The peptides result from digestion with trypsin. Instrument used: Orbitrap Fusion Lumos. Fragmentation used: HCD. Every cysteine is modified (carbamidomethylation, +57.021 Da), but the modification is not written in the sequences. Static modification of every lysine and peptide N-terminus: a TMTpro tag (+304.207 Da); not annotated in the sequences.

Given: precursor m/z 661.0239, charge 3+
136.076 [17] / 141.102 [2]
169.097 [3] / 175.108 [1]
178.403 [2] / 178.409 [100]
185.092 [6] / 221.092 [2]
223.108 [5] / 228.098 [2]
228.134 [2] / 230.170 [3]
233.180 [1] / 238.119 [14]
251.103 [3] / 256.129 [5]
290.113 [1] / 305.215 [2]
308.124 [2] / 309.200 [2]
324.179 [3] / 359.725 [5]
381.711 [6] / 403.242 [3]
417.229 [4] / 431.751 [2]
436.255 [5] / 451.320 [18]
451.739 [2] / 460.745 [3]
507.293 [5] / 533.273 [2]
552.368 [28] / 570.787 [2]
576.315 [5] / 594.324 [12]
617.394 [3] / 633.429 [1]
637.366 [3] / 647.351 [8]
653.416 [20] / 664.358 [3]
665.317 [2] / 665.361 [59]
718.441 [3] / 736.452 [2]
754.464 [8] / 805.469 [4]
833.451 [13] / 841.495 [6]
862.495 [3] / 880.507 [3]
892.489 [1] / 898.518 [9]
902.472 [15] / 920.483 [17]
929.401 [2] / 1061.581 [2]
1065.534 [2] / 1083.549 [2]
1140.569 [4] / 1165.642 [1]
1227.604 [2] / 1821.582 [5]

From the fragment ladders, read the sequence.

From precursor m/z 661.0239 and charge 3+, the neutral mass comes to 1980.050 Da.

y series, reading in from the C-terminus, initial value water plus a proton (19.018):
y1 451.320: +432.302 = K(+304.21)
y2 552.368: +101.048 = T
y3 653.416: +101.048 = T
y4 754.464: +101.048 = T
y5 841.495: +87.031 = S
y6 898.518: +57.023 = G
y7 1061.581: +163.063 = Y
Interval from the last y ion to the full peptide (MH+): 919.48 = a gap, not read here

b ladder, read from the N-terminal end, beginning with a proton (1.007):
b1 436.255: +435.248 = M with the terminal +304.21
b2 507.293: +71.038 = A
b3 594.324: +87.031 = S
b4 665.361: +71.037 = A
b6 833.451: +168.090 = possibly A + P (order not shown)
b7 920.483: +87.032 = S
b8 1083.549: +163.066 = Y
b9 1140.569: +57.020 = G
b10 1227.604: +87.035 = S

Reading, N- to C-terminus: MASA[gap 168.090]SYGSTTTK (unresolved stretches are given as masses).

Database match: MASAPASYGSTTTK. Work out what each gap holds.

- PA: calculated 168.090, observed 168.090
The peptide's calculated mass is 1980.048 Da.

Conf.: near certain, 99%
Peak assignments: imm(Y) at 136.076, int AP-CO at 141.102, int AP at 169.097, int YG at 221.092, int SY-CO at 223.108, int SAP-H2O at 238.119, int SY at 251.103, int SAP at 256.129, int SYG-H2O at 290.113, cleaved tag at 305.215, int SYG at 308.124, b1 at 436.255, y1 at 451.320, b2 at 507.293, y2 at 552.368, b3-H2O at 576.315, b3 at 594.324, a4 at 637.366, b4-H2O at 647.351, y3 at 653.416, b4 at 665.361, y4-H2O at 736.452, y4 at 754.464, b6 at 833.451, y5 at 841.495, y6-H2O at 880.507, a7 at 892.489, y6 at 898.518, b7-H2O at 902.472, b7 at 920.483, y7 at 1061.581, b8-H2O at 1065.534, b8 at 1083.549, b9 at 1140.569, b10 at 1227.604